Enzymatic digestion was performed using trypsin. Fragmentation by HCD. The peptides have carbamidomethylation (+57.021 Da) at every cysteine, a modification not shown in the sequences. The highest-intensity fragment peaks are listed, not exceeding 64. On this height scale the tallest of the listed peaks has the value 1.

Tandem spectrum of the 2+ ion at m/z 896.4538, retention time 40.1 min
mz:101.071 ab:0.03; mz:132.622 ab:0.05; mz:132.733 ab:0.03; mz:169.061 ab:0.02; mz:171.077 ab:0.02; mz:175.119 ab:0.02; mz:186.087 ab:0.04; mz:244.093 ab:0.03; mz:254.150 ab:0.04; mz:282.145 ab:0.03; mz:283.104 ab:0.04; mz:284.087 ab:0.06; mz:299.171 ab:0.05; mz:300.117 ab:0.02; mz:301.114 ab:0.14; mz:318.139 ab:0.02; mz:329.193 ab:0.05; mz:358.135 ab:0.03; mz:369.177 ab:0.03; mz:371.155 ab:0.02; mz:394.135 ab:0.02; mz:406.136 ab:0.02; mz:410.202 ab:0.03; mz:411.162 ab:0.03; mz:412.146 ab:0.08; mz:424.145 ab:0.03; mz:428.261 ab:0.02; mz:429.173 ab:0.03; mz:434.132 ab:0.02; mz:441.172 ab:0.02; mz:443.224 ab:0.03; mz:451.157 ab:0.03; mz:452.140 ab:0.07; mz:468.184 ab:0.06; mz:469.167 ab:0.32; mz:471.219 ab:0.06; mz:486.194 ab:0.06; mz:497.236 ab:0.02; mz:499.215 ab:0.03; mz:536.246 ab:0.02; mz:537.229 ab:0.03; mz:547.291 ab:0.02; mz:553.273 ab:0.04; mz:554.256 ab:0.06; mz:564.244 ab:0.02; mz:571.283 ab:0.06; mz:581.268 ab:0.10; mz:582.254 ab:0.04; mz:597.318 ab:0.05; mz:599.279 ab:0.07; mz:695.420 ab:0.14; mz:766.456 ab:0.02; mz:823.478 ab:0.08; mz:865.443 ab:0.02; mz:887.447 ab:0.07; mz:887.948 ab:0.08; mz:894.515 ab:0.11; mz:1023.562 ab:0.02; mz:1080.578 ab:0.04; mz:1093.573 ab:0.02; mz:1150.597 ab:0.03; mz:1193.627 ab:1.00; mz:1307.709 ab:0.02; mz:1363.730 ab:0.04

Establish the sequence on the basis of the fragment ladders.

The precursor at m/z 896.4538 with charge 2+ has a neutral mass of 1790.893 Da.

The y series is read from the C-terminus and starts from water plus a proton (19.018):
y1 175.119: +156.101 = R
y3 329.193: +154.074 = a gap that could be G + P
y4 428.261: +99.068 = V
y 695.420: +267.159 = a stretch of undetermined residues
y 766.456: +71.036 = A
y 823.478: +57.022 = G
y 894.515: +71.037 = A
y 1023.562: +129.047 = E
y 1080.578: +57.016 = G
y 1193.627: +113.049 = P(+15.99)
y 1363.730: +170.103 = a gap that could be A + V, or G + L/I
Beyond the last y ion, up to the whole peptide (MH+): 428.17 = a stretch of undetermined residues

b-ion ladder, read starting at the N-terminus, from a single proton (1.007):
b2 186.087: +185.080 = a gap that could be A + N, or G + Q
b3 301.114: +115.027 = D
b4 429.173: +128.059 = Q
b5 486.194: +57.021 = G
b6 599.279: +113.085 = L/I

What the steps support is <185.080>DQGLP(+15.99)GEAGA<267.159>V<154.074>R; they leave the rest open. Leu and Ile weigh the same, so both are written L.

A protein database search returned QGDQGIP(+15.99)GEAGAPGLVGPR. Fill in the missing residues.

185.080: QG, 185.080 by calculation
267.159: PGL, 267.158 by calculation
154.074: GP, 154.074 by calculation
Peptide mass: 1790.891 Da (calculated).

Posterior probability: 0.90
Peak assignments: a(1) (101.07), b(2)-NH3 (169.06), internal P(+15.99)G (171.08), y(1) (175.12), b(2) (186.09), internal DQ (244.09), internal VGP (254.15), b(3)-H2O (283.10), b(3)-NH3 (284.09), internal QGI (299.17), internal P(+15.99)GE (300.12), b(3) (301.11), y(3) (329.19), internal GDQG (358.14), internal P(+15.99)GEA (371.16), b(4)-H2O (411.16), b(4)-NH3 (412.15), y(4) (428.26), b(4) (429.17), b(5)-H2O (468.18), b(5)-NH3 (469.17), b(5) (486.19), internal P(+15.99)GEAGA (499.22), a(6) (571.28), b(6)-H2O (581.27), b(6)-NH3 (582.25), y(13) 2+ (597.32), b(6) (599.28), y(7) (695.42), y(8) (766.46), y(9) (823.48), precursor-H2O 2+ (887.45), precursor-H2O 2+ iso1 (887.95), y(10) (894.52), y(11) (1023.56), y(12) (1080.58), y(13) (1193.63), y(15) (1363.73)